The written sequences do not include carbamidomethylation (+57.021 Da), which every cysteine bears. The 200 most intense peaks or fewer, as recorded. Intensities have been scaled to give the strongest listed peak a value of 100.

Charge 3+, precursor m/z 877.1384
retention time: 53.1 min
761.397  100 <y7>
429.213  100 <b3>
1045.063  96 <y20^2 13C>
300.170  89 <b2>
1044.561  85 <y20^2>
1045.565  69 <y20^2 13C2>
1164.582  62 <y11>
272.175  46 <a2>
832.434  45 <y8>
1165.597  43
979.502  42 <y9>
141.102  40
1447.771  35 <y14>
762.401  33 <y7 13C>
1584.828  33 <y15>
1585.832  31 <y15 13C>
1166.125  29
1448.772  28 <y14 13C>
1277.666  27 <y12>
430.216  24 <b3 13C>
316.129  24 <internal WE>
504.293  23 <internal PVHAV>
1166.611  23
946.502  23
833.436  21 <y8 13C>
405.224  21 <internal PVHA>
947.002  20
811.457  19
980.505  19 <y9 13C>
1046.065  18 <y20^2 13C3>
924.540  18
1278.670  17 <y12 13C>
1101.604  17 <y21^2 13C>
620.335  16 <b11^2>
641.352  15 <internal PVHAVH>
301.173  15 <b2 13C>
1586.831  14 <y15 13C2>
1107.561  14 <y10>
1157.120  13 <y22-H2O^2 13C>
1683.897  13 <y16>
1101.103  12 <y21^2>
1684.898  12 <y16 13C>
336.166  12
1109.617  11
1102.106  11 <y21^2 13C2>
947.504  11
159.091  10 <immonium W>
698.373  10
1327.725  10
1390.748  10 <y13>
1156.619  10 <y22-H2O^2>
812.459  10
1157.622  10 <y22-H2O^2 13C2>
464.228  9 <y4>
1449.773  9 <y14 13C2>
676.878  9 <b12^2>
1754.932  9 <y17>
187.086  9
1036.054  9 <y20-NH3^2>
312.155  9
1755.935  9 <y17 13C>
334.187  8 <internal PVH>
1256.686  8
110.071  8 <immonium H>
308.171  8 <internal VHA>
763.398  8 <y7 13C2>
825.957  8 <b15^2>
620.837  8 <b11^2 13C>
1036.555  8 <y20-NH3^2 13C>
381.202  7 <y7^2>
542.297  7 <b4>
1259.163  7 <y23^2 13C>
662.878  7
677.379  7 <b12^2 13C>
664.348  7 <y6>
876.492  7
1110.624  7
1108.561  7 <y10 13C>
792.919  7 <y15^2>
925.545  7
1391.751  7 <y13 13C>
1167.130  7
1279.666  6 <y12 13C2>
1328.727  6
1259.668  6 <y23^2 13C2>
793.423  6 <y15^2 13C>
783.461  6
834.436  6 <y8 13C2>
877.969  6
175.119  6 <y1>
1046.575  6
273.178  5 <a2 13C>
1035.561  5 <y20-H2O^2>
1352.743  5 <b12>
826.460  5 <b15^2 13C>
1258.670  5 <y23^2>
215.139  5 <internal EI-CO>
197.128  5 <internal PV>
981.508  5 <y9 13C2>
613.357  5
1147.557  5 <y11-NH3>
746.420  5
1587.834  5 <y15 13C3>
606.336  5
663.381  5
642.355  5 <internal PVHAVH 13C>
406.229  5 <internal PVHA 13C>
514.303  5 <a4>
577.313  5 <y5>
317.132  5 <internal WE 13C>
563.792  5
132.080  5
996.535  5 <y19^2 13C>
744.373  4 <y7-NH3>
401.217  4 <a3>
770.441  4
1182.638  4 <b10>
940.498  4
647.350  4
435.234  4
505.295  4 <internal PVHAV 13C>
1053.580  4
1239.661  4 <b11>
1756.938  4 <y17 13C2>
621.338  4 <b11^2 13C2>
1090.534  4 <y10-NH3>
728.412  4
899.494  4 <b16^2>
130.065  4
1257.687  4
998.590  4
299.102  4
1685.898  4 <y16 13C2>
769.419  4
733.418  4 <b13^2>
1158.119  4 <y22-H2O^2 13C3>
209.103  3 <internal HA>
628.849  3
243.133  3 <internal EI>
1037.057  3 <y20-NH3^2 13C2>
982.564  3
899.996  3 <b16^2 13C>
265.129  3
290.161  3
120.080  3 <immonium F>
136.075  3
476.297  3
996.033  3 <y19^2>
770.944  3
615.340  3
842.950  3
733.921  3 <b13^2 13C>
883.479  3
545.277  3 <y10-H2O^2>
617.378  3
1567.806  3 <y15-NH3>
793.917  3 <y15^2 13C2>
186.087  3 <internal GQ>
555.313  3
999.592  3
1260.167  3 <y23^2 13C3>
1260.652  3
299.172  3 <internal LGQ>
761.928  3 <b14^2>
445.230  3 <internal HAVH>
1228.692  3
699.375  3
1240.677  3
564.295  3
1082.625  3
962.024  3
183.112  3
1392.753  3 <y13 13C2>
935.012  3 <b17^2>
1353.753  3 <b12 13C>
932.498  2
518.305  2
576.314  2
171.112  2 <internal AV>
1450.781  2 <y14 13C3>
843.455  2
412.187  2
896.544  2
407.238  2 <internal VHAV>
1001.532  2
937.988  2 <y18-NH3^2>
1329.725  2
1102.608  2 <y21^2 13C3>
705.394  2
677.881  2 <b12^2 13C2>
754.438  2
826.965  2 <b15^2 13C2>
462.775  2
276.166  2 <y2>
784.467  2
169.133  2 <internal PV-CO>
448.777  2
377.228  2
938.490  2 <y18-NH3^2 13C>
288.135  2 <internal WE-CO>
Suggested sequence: IWEIPVHAVHGLLGQFAPSLGMTR - very high
Formula: C122H189N33O30S
Theoretical neutral mass: 2628.3999 Da
Precursor mass error: -2.5 ppm
Intensity explained: 76%
Backbone bonds with an ion: 21 of 23
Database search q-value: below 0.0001

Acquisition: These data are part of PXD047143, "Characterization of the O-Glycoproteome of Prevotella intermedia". organism=Prevotella intermedia ATCC 25611 = DSM 20706. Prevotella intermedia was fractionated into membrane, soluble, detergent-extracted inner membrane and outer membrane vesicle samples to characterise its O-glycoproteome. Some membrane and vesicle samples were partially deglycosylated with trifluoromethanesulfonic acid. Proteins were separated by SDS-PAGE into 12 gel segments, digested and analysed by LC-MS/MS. Experimental condition: strain: ATCC 25611. Digestion protease: trypsin. Instrument used: Orbitrap Fusion Lumos.